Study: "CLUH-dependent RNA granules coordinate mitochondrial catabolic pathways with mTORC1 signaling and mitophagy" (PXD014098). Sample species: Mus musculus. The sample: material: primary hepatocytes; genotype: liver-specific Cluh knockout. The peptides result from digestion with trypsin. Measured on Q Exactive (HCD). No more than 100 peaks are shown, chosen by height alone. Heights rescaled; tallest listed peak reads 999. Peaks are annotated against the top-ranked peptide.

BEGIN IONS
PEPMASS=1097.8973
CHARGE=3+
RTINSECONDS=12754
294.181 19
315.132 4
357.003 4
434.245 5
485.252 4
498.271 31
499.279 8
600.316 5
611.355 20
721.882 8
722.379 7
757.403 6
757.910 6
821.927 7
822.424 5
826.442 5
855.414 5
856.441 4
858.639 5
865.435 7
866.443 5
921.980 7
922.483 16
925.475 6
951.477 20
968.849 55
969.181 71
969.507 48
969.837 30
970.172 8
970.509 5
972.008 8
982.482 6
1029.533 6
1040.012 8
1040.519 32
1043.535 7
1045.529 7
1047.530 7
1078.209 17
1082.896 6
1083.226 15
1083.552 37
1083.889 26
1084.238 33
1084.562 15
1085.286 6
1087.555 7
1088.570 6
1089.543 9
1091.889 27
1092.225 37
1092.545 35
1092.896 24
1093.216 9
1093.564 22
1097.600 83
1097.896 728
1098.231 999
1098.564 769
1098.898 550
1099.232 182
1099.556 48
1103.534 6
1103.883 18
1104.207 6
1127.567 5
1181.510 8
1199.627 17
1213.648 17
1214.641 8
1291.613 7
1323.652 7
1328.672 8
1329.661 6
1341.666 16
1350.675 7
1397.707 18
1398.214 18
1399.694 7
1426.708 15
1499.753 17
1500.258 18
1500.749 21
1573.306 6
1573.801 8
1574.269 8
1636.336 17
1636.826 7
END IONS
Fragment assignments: 1098.231 is precursor^3+ 13C; 1098.564 is precursor^3+ 13C2; 1097.896 is precursor^3+; 1098.898 is precursor^3+ 13C3; 1092.225 is precursor-H2O^3+ 13C; 1083.552 is b22^2+; 498.271 is y4; 1091.889 is precursor-H2O^3+; 1500.749 is b30^2+ 13C2; 611.355 is b6; 294.181 is y2; 1500.258 is b30^2+ 13C; 1398.214 is b28^2+ 13C; 1397.707 is b28^2+; 1499.753 is b30^2+; 1199.627 is b12; 1213.648 is y11; 721.882 is b15^2+; 499.279 is y4 13C; 1573.801 is b31^2+ 13C; 1040.012 is b21^2+; 1214.641 is y11 13C; 1291.613 is b26^2+; 1350.675 is y12; 921.980 is b19^2+; 821.927 is b17^2+; 722.379 is b15^2+ 13C; 865.435 is b18^2+; 757.403 is b16^2+; 925.475 is y17^2+; 1573.306 is b31^2+; 757.910 is b16^2+ 13C; 600.316 is b12^2+; 822.424 is b17^2+ 13C; 434.245 is b9-NH3^2+; 856.441 is b18-H2O^2+
Ranked matches:
#1 KRTGPAATTLSDTAAAESLVDSSEVTVIGFFK with a sodium ion in place of a proton (+21.982 Da); the site is not settled | 40%
Observed mass: 3290.670 Da